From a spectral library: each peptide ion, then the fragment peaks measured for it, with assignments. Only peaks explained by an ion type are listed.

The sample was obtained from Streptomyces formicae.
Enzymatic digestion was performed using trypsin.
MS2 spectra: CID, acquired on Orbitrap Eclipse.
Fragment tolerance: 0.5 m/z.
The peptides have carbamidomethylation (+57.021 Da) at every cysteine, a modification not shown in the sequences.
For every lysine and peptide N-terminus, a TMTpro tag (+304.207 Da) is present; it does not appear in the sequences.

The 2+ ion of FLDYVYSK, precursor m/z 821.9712
<pre>
451.3	36 "y1"
538.3	46 "y2"
565.3	33 "b2"
680.3	65 "b3"
701.4	67 "y3"
800.3	41 "y4"
812.9	45 "p-H2O 2+"
942.5	70 "b5"
963.5	100 "y5"
1078.5	44 "y6"
1105.5	58 "b6"
1191.7	65 "y7"
</pre>
ID confidence: very high, 99%